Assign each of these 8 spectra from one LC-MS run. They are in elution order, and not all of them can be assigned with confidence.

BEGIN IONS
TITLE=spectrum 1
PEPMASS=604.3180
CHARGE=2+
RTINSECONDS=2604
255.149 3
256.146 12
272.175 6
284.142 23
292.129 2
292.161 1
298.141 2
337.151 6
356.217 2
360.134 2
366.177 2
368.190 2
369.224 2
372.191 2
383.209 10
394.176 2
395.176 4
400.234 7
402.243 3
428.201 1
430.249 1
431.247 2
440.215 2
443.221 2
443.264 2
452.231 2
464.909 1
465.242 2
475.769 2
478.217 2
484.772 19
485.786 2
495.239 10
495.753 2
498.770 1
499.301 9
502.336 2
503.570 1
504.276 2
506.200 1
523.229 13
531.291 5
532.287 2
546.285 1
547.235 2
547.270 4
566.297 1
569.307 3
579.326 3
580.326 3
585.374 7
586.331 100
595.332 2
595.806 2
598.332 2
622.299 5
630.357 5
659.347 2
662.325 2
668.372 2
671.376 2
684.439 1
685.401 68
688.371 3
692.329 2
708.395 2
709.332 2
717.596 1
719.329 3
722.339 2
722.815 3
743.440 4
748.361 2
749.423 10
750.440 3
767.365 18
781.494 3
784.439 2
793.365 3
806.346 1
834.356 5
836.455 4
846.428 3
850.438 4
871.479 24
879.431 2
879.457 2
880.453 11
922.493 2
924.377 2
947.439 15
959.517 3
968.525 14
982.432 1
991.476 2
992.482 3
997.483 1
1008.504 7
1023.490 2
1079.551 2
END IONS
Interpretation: [-18.0106]-EQPWVSVQPR (prob. 75%)
Peak identities: 272.175 y2, 400.234 y3, 499.301 y4, 586.331 y5, 685.401 y6, 871.479 y7, 968.525 y8, 484.772 y8^2, 337.151 b3, 523.229 b4, 622.299 b5, 709.332 b6, 255.149 y2-NH3, 383.209 y3-NH3, 569.307 y5-NH3, 668.372 y6-NH3, 475.769 y8-H2O^2, 1079.551 y9-NH3, 506.200 b4-NH3, 495.239 a4, 595.806 prec-NH3^2, 256.146 PW-CO internal, 284.142 PW internal

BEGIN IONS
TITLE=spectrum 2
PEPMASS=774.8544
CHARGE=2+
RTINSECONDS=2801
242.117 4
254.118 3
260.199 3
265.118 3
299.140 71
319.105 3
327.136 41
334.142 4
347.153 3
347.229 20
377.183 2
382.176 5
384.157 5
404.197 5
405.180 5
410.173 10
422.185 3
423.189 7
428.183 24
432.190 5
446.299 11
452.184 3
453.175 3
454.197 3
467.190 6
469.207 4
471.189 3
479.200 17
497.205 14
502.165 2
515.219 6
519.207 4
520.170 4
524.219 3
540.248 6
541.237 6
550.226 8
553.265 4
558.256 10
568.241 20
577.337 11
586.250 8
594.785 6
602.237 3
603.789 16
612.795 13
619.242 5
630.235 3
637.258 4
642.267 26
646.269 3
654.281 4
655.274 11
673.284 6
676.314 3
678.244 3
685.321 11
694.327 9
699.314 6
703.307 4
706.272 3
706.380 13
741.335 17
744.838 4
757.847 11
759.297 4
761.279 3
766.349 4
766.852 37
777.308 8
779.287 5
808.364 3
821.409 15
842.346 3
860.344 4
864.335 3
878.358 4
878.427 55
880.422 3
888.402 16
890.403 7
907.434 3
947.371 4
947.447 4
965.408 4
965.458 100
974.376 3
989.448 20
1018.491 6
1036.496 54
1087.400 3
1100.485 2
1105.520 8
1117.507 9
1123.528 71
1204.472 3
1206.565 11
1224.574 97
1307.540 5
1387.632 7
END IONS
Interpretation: none found

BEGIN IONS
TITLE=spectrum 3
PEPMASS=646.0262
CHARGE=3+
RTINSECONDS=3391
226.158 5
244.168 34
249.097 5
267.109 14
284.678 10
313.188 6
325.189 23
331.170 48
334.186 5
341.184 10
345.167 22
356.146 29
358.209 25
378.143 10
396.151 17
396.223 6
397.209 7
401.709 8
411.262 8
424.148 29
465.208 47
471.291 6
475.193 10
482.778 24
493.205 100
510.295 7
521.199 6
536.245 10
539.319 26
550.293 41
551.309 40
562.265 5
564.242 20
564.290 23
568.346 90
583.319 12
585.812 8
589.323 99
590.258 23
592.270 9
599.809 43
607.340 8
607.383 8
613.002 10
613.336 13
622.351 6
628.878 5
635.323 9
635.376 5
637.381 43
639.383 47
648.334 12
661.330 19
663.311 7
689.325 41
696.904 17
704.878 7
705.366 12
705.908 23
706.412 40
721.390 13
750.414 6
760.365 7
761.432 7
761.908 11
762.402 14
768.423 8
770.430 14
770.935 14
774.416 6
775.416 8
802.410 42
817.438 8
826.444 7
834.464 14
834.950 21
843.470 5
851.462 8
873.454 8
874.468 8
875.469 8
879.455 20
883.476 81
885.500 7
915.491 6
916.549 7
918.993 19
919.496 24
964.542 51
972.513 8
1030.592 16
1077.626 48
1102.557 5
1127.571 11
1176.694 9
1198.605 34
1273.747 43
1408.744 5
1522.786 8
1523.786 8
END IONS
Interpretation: VAPEEHPVLLT[-18.0106]EAPLNPK (prob. 85%)
Peak identities: 244.168 y2, 358.209 y3, 471.291 y4, 568.346 y5, 284.678 y5^2, 639.383 y6, 768.423 y7, 851.462 y8, 964.542 y9, 482.778 y9^2, 1077.626 y10, 539.319 y10^2, 1176.694 y11, 1273.747 y12, 637.381 y12^2, 705.908 y13^2, 770.430 y14^2, 834.950 y15^2, 883.476 y16^2, 589.323 y16^3, 918.993 y17^2, 613.002 y17^3, 397.209 b4, 663.311 b6, 760.365 b7, 972.513 b9, 341.184 y3-NH3, 551.309 y5-NH3, 622.351 y6-NH3, 750.414 y7-H2O, 696.904 y13-H2O^2, 761.432 y14-H2O^2, 761.908 y14-NH3^2, 826.444 y15-NH3^2, 874.468 y16-H2O^2, 325.189 PLN internal, 334.186 HPV internal, 356.146 PEE internal, 378.143 EEH-H2O internal, 396.151 EEH internal, 396.223 APLN internal, 493.205 PEEH internal, 590.258 PEEHP internal, 635.376 PVLLT[-18.0106]E internal, 689.325 PEEHPV internal, 613.336 y17^3 M+1, 770.935 y14^2 M+1, 919.496 y17^2 M+1

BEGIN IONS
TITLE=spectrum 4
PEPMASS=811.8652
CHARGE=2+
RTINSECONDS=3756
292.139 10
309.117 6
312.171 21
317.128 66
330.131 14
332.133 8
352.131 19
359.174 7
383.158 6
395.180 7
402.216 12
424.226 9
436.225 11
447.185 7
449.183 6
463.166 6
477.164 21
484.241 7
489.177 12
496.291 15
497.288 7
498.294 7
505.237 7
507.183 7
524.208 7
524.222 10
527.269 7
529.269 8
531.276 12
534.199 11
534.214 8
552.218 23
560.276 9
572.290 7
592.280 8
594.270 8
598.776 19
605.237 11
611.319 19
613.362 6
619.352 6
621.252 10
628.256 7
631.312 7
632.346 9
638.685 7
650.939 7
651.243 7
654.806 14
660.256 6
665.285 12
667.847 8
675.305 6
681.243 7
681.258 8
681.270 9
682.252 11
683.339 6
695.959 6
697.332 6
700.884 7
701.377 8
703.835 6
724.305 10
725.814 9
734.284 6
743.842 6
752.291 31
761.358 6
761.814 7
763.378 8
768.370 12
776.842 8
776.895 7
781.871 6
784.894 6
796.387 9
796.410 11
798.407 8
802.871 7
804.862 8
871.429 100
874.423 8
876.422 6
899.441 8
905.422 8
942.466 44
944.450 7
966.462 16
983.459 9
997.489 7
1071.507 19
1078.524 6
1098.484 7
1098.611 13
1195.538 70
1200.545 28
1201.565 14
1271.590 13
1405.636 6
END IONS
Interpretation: MGYAEEAPYDAIHVG (prob. 99%)
Peak identities: 312.171 y3, 496.291 y5, 611.319 y6, 871.429 y8, 436.225 y8^2, 942.466 y9, 1071.507 y10, 1200.545 y11, 1271.590 y12, 352.131 b3, 552.218 b5, 681.258 b6, 752.291 b7, 534.199 b5-H2O, 734.284 b7-H2O, 802.871 prec-H2O^2, 330.131 AEE internal, 447.185 APYD internal, 697.332 PYDAIH internal

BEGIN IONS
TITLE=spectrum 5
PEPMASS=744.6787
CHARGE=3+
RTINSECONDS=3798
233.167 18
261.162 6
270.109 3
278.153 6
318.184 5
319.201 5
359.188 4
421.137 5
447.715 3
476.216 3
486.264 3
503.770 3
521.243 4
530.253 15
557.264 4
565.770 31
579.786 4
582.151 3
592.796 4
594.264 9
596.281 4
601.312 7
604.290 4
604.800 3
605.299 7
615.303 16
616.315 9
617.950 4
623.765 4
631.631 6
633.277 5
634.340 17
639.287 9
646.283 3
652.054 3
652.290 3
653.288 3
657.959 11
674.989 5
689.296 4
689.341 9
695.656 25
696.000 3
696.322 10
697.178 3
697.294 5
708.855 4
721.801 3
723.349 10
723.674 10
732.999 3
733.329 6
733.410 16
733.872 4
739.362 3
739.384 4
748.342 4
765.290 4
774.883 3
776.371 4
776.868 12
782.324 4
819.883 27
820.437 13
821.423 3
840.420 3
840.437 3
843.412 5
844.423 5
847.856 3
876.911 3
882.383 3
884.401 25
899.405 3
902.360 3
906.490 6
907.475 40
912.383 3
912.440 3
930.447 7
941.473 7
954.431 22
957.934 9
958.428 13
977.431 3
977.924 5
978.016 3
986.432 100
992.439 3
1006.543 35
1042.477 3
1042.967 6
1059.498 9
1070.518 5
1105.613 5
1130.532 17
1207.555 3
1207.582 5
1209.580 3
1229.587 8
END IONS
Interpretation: FLGM[+15.9949]ESC[+71.0371]GIHETTFNSIMK (prob. 99%)
Peak identities: 278.153 y2, 739.384 y6, 840.420 y7, 941.473 y8, 1070.518 y9, 1207.582 y10, 604.290 y10^2, 689.341 y12^2, 776.371 y13^2, 819.883 y14^2, 884.401 y15^2, 957.934 y16^2, 986.432 y17^2, 657.959 y17^3, 1042.967 y18^2, 695.656 y18^3, 261.162 b2, 318.184 b3, 594.264 b5, 646.283 b11^2, 977.924 b17^2, 954.431 y17-CH4SO^2, 977.431 y17-H2O^2, 912.383 b16-H2O^2, 233.167 a2, 421.137 GM[+15.9949]ES internal, 958.428 y16^2 M+1

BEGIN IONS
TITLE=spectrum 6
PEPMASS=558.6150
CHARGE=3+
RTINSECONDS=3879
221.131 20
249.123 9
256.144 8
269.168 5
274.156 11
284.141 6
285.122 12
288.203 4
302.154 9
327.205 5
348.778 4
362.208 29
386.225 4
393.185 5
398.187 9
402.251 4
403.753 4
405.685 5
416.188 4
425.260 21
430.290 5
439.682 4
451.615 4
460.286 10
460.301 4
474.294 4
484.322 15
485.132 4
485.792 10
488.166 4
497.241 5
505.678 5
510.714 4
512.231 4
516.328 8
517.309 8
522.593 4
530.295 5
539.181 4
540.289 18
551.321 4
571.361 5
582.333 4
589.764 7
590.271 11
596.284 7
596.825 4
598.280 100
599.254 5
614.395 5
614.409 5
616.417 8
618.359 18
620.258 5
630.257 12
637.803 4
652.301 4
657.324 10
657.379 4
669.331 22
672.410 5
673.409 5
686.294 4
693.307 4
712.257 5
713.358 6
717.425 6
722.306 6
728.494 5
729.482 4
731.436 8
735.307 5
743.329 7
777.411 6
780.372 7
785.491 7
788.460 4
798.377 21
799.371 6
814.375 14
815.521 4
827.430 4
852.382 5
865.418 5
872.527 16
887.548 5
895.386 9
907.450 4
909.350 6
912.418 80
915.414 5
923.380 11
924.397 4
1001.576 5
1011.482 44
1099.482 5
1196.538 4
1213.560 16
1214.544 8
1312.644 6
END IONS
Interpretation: TFLVW[+15.9949]VNEEDHLR (prob. 90%)
Peak identities: 288.203 y2, 425.260 y3, 540.289 y4, 669.331 y5, 798.377 y6, 912.418 y7, 1011.482 y8, 1213.560 y9, 1312.644 y10, 713.358 y11^2, 249.123 b2, 362.208 b3, 652.301 y5-NH3, 780.372 y6-H2O, 895.386 y7-NH3, 497.241 y8-H2O^2, 1196.538 y9-NH3, 598.280 y9-H2O^2, 221.131 a2, 488.166 NEED internal

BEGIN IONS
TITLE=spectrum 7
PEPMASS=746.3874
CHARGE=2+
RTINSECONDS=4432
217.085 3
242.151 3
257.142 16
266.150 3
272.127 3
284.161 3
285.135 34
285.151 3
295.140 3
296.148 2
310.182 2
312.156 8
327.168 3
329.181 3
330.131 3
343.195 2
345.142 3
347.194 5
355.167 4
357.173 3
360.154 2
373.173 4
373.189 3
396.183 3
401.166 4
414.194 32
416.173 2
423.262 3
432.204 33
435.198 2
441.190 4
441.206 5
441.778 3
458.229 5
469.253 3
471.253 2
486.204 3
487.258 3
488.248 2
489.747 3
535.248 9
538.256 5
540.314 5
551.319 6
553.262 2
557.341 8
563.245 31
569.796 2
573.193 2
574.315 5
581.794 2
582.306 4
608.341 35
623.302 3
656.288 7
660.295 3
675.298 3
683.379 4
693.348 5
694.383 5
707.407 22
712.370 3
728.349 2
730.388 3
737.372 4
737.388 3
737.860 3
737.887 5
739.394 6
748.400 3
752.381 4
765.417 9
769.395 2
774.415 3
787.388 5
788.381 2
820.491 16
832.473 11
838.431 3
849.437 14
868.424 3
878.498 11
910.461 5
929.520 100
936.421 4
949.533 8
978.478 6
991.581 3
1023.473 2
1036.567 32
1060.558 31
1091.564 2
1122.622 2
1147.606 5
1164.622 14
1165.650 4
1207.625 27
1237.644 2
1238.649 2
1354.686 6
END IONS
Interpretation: HFFMPGFAPLTAR (prob. 99%)
Peak identities: 557.341 y5, 832.473 y8, 929.520 y9, 1060.558 y10, 1207.625 y11, 1354.686 y12, 285.135 b2, 432.204 b3, 563.245 b4, 660.295 b5, 540.314 y5-NH3, 414.194 b3-H2O, 257.142 a2, 535.248 a4, 737.372 prec-H2O^2, 737.860 prec-NH3^2, 373.189 PGFA internal

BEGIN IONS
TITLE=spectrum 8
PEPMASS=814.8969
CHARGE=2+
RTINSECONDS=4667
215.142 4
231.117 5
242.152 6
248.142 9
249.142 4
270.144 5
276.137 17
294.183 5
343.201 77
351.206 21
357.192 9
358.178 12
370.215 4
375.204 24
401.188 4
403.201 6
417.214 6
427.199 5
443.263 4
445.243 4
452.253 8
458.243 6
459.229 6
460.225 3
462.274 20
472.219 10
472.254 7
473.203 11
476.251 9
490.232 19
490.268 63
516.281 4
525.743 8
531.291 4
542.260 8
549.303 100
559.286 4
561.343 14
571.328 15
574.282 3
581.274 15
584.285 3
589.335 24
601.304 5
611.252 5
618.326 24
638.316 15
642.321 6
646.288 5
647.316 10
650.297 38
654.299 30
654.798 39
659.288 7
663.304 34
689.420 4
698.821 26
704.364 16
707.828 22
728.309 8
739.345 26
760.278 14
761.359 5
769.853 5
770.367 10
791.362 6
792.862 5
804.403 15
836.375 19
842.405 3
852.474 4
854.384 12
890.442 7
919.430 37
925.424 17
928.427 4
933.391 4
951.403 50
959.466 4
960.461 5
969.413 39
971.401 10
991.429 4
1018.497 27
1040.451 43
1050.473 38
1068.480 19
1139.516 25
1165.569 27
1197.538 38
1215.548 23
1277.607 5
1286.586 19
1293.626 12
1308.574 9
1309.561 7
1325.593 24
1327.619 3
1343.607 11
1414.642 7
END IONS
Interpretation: TIQFVDW[+15.9949]C[+71.0371]PTGFK (prob. 65%); TIQFVDWC[+71.0371]P[+15.9949]TGFK (prob. 10%)
The site of the modification is ambiguous.
Peak identities, assuming the first: 294.183 y2, 351.206 y3, 452.253 y4, 549.303 y5, 925.424 y7, 1040.451 y8, 1139.516 y9, 1286.586 y10, 1414.642 y11, 707.828 y11^2, 215.142 b2, 343.201 b3, 490.268 b4, 589.335 b5, 704.364 b6, 531.291 y5-H2O, 698.821 y11-H2O^2, 472.254 b4-H2O, 571.328 b5-H2O, 462.274 a4, 561.343 a5, 375.204 QFV internal, 403.201 PTGF internal, 490.232 QFVD internal

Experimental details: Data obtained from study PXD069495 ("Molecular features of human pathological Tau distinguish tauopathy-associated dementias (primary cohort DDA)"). Source species: Homo sapiens. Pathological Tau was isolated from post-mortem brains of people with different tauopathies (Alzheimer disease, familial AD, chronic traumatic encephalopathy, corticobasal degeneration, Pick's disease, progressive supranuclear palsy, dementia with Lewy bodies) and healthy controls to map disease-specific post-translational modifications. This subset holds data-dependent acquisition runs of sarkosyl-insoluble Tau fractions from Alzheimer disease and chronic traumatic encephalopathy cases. Enzyme used for proteolysis: trypsin. Spectra from timsTOF Pro.